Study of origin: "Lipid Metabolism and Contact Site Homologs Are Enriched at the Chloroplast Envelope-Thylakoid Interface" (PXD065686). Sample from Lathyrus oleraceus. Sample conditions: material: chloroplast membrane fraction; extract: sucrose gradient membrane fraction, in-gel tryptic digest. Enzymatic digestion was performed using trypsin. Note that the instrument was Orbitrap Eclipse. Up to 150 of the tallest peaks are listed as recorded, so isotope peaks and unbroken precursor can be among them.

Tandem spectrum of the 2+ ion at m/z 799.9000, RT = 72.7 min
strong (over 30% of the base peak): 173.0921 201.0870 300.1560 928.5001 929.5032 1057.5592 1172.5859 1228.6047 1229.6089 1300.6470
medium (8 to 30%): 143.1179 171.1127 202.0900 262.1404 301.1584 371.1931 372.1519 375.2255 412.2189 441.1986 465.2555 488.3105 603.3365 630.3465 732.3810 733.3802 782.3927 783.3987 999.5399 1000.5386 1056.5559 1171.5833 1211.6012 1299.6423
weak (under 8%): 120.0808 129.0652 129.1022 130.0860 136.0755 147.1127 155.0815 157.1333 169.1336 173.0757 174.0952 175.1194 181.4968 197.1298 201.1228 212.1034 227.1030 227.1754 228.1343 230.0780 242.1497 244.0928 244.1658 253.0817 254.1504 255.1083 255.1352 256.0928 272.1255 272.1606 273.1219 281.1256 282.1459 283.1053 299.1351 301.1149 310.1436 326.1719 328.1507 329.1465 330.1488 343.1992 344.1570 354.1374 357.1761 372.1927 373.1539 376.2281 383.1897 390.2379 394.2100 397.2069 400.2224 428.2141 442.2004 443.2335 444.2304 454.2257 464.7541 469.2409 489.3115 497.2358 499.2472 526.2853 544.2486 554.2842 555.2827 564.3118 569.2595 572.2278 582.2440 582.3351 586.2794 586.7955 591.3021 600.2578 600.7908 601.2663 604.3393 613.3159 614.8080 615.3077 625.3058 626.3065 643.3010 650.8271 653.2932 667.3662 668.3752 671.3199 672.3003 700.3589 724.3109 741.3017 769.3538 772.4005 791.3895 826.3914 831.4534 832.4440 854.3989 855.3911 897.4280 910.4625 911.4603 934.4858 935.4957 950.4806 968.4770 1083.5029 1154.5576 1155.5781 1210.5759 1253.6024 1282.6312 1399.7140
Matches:
- EAVALM(ox)YKQC(cam)LEK | 0.90
Elemental formula: C69H115N17O22S2; Calculated monoisotopic mass: 1597.7844 Da; Precursor mass error: +0.7 ppm; Explained intensity: 25%; Bonds covered: 5 of 12; From protein: NAB domain-containing protein (KIW84_065566, A0A9D4WER8); Protein positions: 376-388; Species: Pisum sativum
What each peak is: 129.1022 y1-H2O, 130.0860 y1-NH3, 136.0755 immonium Y, 147.1127 y1, 173.0921 a2, 174.0952 a2 13C, 201.0870 b2, 202.0900 b2 13C, 242.1497 int. AVA, 272.1606 a3, 282.1459 b3-H2O, 300.1560 b3, 301.1584 b3 13C, 343.1992 a4, 371.1931 b4, 372.1927 b4 13C, 394.2100 y6-H2O^2+, 614.8080 y9^2+, 791.3895 prec-NH3^2+, 950.4806 y7-H2O, 968.4770 y7, 1228.6047 y9, 1299.6423 y10